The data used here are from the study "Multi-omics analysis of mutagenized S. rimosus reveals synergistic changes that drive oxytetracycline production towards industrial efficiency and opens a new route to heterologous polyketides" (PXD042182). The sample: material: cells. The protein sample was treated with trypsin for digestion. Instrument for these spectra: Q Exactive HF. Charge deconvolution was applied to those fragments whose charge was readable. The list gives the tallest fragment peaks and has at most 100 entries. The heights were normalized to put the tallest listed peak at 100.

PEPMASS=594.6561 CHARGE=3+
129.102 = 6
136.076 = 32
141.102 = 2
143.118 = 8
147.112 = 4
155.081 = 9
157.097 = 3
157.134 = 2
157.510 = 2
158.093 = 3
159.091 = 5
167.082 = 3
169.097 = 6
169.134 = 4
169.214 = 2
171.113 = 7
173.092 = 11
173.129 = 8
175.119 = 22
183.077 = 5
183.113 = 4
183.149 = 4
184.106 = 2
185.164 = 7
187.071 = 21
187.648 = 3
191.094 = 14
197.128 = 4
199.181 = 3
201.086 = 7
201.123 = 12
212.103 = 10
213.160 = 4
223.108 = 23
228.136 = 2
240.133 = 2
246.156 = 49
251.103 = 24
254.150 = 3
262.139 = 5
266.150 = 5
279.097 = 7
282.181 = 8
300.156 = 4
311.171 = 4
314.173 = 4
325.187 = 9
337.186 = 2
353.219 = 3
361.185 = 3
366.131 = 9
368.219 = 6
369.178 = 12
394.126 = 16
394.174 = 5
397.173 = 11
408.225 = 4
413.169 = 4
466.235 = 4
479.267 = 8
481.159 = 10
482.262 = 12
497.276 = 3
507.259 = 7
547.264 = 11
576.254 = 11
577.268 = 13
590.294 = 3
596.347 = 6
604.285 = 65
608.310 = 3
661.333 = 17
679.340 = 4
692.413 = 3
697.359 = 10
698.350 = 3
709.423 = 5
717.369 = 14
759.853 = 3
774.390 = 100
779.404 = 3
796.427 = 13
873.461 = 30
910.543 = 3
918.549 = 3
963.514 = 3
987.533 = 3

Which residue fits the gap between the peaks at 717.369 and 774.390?
Difference 57.021, in line with glycine (G) (residue mass 57.021).

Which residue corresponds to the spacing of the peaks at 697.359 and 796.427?
That is a gap of 99.068, so it matches valine (V) (residue mass 99.068).

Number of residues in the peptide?
The peptide is 17 residues long.

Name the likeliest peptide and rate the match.
EAPNLTAVLVGLGWDAR (99%)

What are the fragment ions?
internal-VG-CO (129.102); internal-AP-CO (141.102); internal-AV-CO (143.118); internal-VG (157.097); y1-NH3 (158.093); Imm-W (159.091); internal-AP (169.097); internal-AV (171.113); a2 (173.092); y1 (175.119); b2-H2O (183.077); internal-VL-CO (185.164); internal-DA (187.071); b2 (201.086); internal-PN (212.103); internal-VL (213.160); internal-NL (228.136); y2 (246.156); internal-PNL (325.187); y3 (361.185); b4-H2O (394.174); internal-PNLTA (497.276); b5-H2O (507.259); y4 (547.264); y5 (604.285); b6-H2O (608.310); b7-H2O (679.340); b7 (697.359); y6 (717.369); y7 (774.390); b8 (796.427); y8 (873.461)

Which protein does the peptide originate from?
General stress protein 16U (yceD8, A0ABY3Z8F8), residues 16 to 32.

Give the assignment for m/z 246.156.
What appears at m/z 246.156 is y2, namely the last 2 residues (AR), charge 1+.

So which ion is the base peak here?
The annotation at m/z 774.390 is y7, which stands for the last 7 residues (GLGWDAR), charge 1+.